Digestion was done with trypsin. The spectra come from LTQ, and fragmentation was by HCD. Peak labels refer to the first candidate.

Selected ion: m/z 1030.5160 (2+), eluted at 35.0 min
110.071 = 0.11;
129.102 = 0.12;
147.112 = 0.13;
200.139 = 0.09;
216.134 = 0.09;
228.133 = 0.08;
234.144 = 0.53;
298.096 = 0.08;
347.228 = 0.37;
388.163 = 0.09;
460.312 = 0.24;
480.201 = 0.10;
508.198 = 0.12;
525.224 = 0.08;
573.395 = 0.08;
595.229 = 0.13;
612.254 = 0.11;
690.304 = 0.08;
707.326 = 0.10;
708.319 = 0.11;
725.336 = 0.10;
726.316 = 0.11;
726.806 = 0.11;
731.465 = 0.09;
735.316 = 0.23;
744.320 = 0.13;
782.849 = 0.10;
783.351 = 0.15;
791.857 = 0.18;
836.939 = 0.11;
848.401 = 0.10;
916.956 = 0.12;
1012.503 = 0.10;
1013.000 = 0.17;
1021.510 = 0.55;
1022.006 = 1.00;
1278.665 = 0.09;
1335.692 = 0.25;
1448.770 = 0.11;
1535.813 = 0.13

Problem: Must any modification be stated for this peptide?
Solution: Yes, the peptide is modified: carbamidomethylation on C3.

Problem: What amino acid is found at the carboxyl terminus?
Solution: K = lysine.

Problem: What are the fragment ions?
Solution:
- y1, 147.112
- y2, 234.144
- y3, 347.228
- y4, 460.312
- y5, 573.395
- y7, 731.465
- y14, 1278.665
- y15, 1335.692
- y16, 1448.770
- y17, 1535.813
- y18++, 836.939
- y19++, 916.956
- b2, 228.133
- b3, 388.163
- b4, 525.224
- b5, 612.254
- b6, 725.336
- b16++, 744.320
- y1-H2O, 129.102
- y2-H2O, 216.134
- b4-NH3, 508.198
- b5-NH3, 595.229
- b6-H2O, 707.326
- b6-NH3, 708.319
- b16-H2O++, 735.316
- b17-H2O++, 791.857
- b18-H2O++, 848.401
- a2, 200.139
- precursor-H2O++, 1021.510
- precursor-NH3++, 1022.006
- internal C(+57.02)H, 298.096
- Imm-H, 110.071

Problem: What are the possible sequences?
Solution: QVC(+57.02)HSLGGGTGSGMGTLLISK
ID confidence: 0.99

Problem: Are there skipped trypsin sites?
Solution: There are none.

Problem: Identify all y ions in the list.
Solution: y1, y2, y3, y4, y5, y7, y14, y15, y16, y17, y18 and y19.

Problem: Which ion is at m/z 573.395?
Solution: For m/z 573.395, the assignment is y5: the last 5 residues (LLISK), charge 1+.

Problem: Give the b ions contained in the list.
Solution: b2, b3, b4, b5, b6 and b16.